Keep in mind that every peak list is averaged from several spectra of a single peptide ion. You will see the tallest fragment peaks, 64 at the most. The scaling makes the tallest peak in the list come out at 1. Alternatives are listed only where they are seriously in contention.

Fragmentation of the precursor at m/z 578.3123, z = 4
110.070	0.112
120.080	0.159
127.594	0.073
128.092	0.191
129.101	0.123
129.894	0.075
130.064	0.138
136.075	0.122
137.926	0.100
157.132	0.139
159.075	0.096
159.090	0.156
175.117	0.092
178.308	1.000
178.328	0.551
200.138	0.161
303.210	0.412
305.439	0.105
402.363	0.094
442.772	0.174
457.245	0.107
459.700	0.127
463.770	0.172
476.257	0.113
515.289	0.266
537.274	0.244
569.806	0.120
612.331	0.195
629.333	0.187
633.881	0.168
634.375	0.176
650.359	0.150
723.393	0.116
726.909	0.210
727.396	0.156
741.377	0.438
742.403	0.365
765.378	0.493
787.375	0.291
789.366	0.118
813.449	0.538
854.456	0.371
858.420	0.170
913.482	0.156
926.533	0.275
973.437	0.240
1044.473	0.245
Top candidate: KPM[+15.9949]LWDADALNLLAINPDKR
How sure: firm
Other contenders: none in contention
Modifications: oxidation on M3
Calculated mass: 2309.2202 Da
Matched intensity: 35%
Bond coverage: 10 of 19
Residues the ladder does not order: K1-D6, L10-L12, A14-I15, P17-D18
Identified fragments:
159.090 → immonium W
175.117 → y1
303.210 → y2
463.770 → y8 2+
515.289 → y4
629.333 → y5
633.881 → y11 2+
634.375 → y11 2+ isotope
726.909 → y13 2+
787.375 → b6
813.449 → y7
858.420 → b7
926.533 → y8
973.437 → b8
1044.473 → b9

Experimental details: The biological material was derived from Escherichia coli. Ions fragmented via HCD.